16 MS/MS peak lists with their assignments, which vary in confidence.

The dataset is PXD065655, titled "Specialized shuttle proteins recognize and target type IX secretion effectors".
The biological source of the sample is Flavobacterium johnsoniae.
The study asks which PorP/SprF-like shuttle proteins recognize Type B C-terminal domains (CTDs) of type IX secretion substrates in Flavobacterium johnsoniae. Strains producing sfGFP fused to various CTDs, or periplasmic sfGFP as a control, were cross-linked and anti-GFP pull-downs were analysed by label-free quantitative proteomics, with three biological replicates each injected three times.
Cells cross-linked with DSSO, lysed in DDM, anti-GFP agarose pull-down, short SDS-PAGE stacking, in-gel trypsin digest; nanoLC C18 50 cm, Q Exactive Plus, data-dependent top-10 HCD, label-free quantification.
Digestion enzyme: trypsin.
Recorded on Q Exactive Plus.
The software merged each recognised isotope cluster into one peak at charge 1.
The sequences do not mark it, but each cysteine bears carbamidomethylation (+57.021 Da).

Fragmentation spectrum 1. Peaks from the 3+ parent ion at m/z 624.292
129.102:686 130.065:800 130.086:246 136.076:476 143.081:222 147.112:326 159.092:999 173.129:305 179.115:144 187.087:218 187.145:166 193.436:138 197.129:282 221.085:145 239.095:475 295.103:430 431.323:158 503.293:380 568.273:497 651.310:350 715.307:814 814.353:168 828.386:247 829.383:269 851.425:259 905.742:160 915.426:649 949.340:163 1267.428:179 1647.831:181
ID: AAVQEGDVWSIM(ox)GSYNK
Certainty: 0.90
Ions assigned: 147.112 -> y1, 568.273 -> y5, 715.307 -> y6, 828.386 -> y7, 915.426 -> y8, 143.081 -> b2, 129.102 -> y1-18, 130.086 -> y1-17, 651.310 -> y6-64, 851.425 -> y8-64, 136.076 -> immonium Y, 159.092 -> immonium W

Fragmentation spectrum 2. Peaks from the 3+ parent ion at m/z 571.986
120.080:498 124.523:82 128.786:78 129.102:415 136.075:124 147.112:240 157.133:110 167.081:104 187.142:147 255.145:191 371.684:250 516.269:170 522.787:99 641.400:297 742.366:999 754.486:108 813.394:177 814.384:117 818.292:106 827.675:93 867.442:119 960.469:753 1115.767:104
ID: KIAVQTIFAPEHGFR
Certainty: 0.80
Competing matches: KVALQTIFAPEHGFR [0.05]
More than one peptide fits the precursor and some of the fragments.
Ions assigned for the leading candidate: 516.269 -> y4, 742.366 -> y6, 371.684 -> y6(2+), 813.394 -> y7, 960.469 -> y8, 641.400 -> b6, 754.486 -> b7, 120.080 -> immonium F

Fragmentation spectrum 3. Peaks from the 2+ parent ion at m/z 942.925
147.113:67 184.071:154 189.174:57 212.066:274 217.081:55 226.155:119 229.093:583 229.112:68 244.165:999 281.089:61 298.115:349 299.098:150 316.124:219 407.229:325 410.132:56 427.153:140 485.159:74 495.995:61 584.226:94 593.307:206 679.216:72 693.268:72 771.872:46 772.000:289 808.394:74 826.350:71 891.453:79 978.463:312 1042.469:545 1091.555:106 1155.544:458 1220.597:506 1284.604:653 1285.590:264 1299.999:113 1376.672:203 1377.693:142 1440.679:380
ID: NNSEGVELSM(ox)SQWYPK
Certainty: 0.99
Ions assigned: 147.113 -> y1, 244.165 -> y2, 407.229 -> y3, 593.307 -> y4, 808.394 -> y6, 1042.469 -> y8, 1155.544 -> y9, 1284.604 -> y10, 1440.679 -> y12, 229.093 -> b2, 316.124 -> b3, 226.155 -> y2-18, 978.463 -> y8-64, 1091.555 -> y9-64, 1220.597 -> y10-64, 212.066 -> b2-17, 298.115 -> b3-18, 299.098 -> b3-17, 427.153 -> b4-18, 485.159 -> b5-17, 584.226 -> b6-17, 826.350 -> b8-17, 217.081 -> int. SE

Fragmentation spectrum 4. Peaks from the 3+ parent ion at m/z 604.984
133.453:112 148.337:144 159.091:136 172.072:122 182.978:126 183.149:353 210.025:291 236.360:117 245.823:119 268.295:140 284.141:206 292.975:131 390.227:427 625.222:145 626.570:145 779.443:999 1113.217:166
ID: AM(ox)LGM(ox)ANLSLPIFAGFK
Certainty: 0.60
Ions assigned: 779.443 -> y7, 390.227 -> y7(2+)

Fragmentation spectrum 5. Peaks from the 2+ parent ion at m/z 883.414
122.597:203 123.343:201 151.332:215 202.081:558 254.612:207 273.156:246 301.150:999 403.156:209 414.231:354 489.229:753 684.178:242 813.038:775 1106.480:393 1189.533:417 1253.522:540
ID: SNVLVM(ox)GTCELNGEAR
Certainty: 0.55
Competing matches: SNVLVM(ox)GTCEINGEAR [0.35]
These differ only by I and L, which have the same mass.
Ions assigned for the leading candidate: 1106.480 -> y10, 1253.522 -> y11, 202.081 -> b2, 301.150 -> b3, 414.231 -> b4, 273.156 -> a3

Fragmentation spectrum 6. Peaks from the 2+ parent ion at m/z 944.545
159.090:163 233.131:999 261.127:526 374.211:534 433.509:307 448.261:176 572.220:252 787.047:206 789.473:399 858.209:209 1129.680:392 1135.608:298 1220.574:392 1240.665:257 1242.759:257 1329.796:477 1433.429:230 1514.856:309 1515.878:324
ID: M(ox)IIGQSLGGLLSSEILLK
Certainty: 0.90
Ions assigned: 789.473 -> y7, 1129.680 -> y11, 1242.759 -> y12, 1329.796 -> y13, 1514.856 -> y15, 261.127 -> b2, 374.211 -> b3, 233.131 -> a2

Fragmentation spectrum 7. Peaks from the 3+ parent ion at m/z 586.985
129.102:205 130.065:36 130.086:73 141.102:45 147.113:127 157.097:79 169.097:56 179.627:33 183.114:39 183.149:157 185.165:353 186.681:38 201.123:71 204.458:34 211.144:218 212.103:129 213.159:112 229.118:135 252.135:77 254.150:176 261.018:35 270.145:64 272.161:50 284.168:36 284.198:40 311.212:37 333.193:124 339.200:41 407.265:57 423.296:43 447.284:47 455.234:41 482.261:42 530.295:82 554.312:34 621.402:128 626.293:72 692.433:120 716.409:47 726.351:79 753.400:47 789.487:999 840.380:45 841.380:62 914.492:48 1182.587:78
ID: IDPNWSGSIPATLFIK
Certainty: 0.90
Ions assigned: 147.113 -> y1, 407.265 -> y3, 621.402 -> y5, 692.433 -> y6, 789.487 -> y7, 229.118 -> b2, 626.293 -> b5, 129.102 -> y1-18, 130.086 -> y1-17, 201.123 -> a2, 252.135 -> int. PAT-18, 270.145 -> int. PAT, 530.295 -> int. PATLF

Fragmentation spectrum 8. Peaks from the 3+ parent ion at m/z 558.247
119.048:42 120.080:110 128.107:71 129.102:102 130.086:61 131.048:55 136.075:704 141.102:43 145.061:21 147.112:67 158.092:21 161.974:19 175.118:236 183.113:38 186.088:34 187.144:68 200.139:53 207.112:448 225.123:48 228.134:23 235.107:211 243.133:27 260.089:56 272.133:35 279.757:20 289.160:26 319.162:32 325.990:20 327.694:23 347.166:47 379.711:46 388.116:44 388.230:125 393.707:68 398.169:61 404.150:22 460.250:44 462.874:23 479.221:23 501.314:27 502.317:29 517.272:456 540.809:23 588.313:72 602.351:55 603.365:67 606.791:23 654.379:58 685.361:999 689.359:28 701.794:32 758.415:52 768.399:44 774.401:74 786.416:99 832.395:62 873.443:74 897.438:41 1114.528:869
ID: AYYANEEM(ox)PAGLGDR
Certainty: 0.99
Ions assigned: 175.118 -> y1, 347.166 -> y3, 460.250 -> y4, 517.272 -> y5, 588.313 -> y6, 685.361 -> y7, 832.395 -> y8, 235.107 -> b2, 398.169 -> b3, 158.092 -> y1-17, 272.133 -> y2-18, 768.399 -> y8-64, 897.438 -> y9-64, 207.112 -> a2, 186.088 -> int. AN, 228.134 -> int. GLG, 136.075 -> immonium Y

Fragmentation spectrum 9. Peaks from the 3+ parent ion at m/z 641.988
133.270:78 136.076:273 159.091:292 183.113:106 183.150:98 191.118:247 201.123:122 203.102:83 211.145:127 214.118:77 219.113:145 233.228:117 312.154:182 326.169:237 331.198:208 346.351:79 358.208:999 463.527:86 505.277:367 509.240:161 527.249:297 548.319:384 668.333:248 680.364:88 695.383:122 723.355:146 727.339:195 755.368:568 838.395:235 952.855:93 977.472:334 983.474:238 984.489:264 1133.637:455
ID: FAPLDNSPVDISYFPNK
Certainty: 0.90
Ions assigned: 358.208 -> y3, 505.277 -> y4, 668.333 -> y5, 755.368 -> y6, 983.474 -> y8, 219.113 -> b2, 727.339 -> b7-18, 191.118 -> a2, 183.113 -> int. IS-18, 183.150 -> int. PL-28, 201.123 -> int. IS, 211.145 -> int. PL, 312.154 -> int. PVD, 326.169 -> int. PLD, 136.076 -> immonium Y

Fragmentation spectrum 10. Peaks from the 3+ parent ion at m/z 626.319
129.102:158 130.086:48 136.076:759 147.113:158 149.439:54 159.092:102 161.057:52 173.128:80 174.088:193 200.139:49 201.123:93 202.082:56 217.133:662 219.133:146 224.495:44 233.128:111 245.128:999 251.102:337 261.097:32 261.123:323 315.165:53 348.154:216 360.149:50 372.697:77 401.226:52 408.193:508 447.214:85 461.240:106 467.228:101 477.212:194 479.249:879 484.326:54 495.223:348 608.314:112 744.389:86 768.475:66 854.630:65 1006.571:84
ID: none found

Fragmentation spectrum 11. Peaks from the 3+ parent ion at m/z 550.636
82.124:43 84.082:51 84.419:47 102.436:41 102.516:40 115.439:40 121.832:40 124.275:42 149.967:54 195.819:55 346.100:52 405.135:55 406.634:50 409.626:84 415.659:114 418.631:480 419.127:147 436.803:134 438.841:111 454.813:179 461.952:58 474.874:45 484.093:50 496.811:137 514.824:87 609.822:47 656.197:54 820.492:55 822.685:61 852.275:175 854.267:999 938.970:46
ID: unknown

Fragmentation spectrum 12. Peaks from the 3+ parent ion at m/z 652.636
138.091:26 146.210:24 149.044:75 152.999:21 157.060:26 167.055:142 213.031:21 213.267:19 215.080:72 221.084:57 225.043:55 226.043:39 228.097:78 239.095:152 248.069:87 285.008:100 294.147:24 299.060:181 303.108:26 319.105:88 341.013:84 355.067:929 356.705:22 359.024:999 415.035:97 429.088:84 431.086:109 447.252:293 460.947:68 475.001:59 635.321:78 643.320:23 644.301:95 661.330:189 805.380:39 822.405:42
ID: no confident match

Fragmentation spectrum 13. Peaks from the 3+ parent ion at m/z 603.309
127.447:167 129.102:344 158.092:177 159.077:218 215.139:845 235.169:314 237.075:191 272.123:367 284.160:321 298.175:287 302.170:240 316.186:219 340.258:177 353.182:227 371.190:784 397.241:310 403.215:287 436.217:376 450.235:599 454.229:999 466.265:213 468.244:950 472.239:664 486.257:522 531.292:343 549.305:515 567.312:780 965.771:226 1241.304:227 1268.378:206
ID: none found

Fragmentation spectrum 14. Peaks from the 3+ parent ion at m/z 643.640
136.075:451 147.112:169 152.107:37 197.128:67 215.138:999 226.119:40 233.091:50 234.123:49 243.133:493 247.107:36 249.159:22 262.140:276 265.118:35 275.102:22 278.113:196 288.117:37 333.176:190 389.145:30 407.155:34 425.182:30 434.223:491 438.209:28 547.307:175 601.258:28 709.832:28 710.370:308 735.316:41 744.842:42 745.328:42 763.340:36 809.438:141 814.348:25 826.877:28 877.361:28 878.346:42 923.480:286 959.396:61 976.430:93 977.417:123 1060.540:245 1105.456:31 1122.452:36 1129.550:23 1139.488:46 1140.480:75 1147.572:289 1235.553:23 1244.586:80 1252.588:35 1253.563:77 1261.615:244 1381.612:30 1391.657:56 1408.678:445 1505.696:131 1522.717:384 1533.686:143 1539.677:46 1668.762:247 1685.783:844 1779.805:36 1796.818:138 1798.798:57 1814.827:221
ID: none found

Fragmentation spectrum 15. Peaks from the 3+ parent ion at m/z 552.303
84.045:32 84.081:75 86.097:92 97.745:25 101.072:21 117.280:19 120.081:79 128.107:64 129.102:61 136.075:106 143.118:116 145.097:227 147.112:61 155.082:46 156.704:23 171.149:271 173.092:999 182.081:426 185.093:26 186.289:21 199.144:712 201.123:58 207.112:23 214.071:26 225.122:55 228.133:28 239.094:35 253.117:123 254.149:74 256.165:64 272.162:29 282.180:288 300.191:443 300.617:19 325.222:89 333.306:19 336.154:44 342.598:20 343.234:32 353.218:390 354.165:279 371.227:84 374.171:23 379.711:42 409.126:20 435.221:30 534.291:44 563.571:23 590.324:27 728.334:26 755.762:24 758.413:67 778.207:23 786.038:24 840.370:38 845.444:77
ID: unknown

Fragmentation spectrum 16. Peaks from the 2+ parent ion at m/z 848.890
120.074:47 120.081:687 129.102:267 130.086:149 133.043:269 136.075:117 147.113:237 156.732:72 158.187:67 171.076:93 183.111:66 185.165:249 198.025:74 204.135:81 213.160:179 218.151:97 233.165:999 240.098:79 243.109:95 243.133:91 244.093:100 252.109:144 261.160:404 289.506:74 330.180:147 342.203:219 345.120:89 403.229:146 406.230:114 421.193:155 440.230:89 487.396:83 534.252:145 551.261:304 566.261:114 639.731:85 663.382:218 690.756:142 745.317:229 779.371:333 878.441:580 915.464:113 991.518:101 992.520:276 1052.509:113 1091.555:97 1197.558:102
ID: not identified